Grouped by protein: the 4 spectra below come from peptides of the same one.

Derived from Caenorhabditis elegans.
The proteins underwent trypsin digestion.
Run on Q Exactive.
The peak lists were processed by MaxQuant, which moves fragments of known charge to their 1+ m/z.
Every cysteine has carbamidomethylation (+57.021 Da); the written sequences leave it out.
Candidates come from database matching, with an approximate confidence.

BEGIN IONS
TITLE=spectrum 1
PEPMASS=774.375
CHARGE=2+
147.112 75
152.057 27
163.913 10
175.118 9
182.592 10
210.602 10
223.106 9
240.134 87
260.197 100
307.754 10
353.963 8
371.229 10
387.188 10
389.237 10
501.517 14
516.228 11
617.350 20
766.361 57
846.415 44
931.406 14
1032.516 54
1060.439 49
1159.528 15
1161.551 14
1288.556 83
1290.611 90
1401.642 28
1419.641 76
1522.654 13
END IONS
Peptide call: KEEESVNDEVELK (confident)
Fragment ions: y1 = 147.112, y2 = 260.197, y3 = 389.237, y5 = 617.350, y7 = 846.415, y9 = 1032.516, y10 = 1161.551, y11 = 1290.611, y12 = 1419.641, b3 = 387.188, b4 = 516.228, b8 = 931.406, b9 = 1060.439, b10 = 1159.528, b11 = 1288.556, b12 = 1401.642, y3-H2O = 371.229, b2-H2O = 240.134

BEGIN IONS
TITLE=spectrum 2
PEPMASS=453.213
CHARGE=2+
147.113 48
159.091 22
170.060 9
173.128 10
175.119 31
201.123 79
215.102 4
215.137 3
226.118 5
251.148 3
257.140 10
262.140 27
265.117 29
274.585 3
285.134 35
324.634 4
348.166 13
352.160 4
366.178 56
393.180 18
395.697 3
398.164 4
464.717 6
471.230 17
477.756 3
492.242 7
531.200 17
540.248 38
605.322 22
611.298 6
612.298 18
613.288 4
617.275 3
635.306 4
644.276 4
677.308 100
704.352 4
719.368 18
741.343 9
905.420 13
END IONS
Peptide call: DLHFMDK (confident)
Fragment ions: y1 = 147.113, y2 = 262.140, y3 = 393.180, y4 = 540.248, y5 = 677.308, y6^2+ = 395.697, b3 = 366.178, b3-H2O = 348.166, a2 = 201.123, p = 905.420, int(LH) = 251.148, int(HF-CO) = 257.140, int(HF) = 285.134, int(HFMD) = 531.200

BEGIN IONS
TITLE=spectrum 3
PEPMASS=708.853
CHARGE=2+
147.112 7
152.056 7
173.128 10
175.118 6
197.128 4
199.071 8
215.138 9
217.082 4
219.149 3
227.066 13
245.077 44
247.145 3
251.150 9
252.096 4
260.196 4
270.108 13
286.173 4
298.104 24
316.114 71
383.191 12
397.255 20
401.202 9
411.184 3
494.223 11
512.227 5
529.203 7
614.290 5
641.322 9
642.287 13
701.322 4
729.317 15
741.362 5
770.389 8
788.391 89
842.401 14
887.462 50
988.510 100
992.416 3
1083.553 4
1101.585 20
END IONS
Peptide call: EDALTVFEDHIK (confident)
Fragment ions: y1 = 147.112, y2 = 260.196, y3 = 397.255, y5 = 641.322, y6 = 788.391, y7 = 887.462, y8 = 988.510, y9 = 1101.585, b2 = 245.077, b3 = 316.114, y6-H2O = 770.389, b2-H2O = 227.066, b3-H2O = 298.104, b4-H2O = 411.184, b5-H2O = 512.227, a2 = 217.082, int(LT-H2O) = 197.128, int(LT) = 215.138, int(VF-CO) = 219.149, int(VF) = 247.145, int(HI) = 251.150, int(ALT) = 286.173, int(DALT) = 401.202, int(FEDH) = 529.203

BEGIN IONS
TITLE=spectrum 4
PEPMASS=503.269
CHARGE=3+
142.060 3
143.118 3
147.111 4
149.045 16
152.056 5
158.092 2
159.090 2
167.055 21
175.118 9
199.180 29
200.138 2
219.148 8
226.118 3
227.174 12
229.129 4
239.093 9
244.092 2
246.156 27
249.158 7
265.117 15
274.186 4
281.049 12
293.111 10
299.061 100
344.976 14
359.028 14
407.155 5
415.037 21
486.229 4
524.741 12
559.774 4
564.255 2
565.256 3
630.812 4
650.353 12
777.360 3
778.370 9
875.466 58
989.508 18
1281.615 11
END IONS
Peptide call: ILYENPQFAERK (confident)
Fragment ions: y1 = 147.111, y5 = 650.353, y7 = 875.466, y8 = 989.508, y9^2+ = 559.774, y10 = 1281.615, b2 = 227.174, a2 = 199.180, int(YEN) = 407.155

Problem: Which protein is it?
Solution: WW domain-containing protein ZK1098.1 (prp-40, P34600).

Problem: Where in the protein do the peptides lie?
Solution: KEEESVNDEVELK (212-224), ILYENPQFAERK (391-402), DLHFMDK (403-409), EDALTVFEDHIK (410-421).

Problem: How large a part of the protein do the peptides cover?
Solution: 44 of 724 amino acid residues (6%).